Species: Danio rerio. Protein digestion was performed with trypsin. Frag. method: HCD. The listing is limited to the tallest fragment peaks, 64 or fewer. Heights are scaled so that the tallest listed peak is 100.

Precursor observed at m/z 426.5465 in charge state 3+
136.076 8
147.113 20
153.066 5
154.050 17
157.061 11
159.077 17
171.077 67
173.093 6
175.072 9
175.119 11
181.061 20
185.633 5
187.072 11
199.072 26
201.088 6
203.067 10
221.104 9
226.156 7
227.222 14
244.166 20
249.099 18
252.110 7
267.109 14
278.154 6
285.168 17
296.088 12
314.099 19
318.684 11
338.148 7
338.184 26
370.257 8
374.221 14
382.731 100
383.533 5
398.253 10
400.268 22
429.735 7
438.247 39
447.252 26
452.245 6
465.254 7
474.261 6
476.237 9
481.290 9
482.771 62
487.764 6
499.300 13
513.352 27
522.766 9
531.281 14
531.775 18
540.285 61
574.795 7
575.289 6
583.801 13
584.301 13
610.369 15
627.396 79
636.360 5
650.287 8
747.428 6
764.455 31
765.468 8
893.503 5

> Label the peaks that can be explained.
147.113 is y1 | 159.077 is internal DA-CO | 171.077 is a2 | 173.093 is internal AE-CO | 175.072 is internal SD-CO | 181.061 is b2-H2O | 187.072 is internal DA | 199.072 is b2 | 201.088 is internal AE | 203.067 is internal SD | 226.156 is y2-H2O | 244.166 is y2 | 249.099 is internal EH-H2O | 252.110 is internal HN | 267.109 is internal EH | 296.088 is b3-H2O | 314.099 is b3 | 338.148 is internal AEH | 374.221 is y6-NH3²⁺ | 382.731 is y6²⁺ | 400.268 is y3 | 438.247 is y7-H2O²⁺ | 447.252 is y7²⁺ | 474.261 is y8-NH3²⁺ | 481.290 is internal NIRP | 482.771 is y8²⁺ | 513.352 is y4 | 531.281 is y9-H2O²⁺ | 531.775 is y9-NH3²⁺ | 540.285 is y9²⁺ | 574.795 is y10-H2O²⁺ | 575.289 is y10-NH3²⁺ | 583.801 is y10²⁺ | 584.301 is y10²⁺+i | 610.369 is y5-NH3 | 627.396 is y5 | 747.428 is y6-NH3 | 764.455 is y6 | 893.503 is y7

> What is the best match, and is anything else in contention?
[Gln->pyro-Glu]-QSDAEHNIRPK
Posterior probability: 99%

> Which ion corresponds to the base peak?
m/z 382.731 represents y6²⁺, namely the last 6 residues (HNIRPK), charge 2+.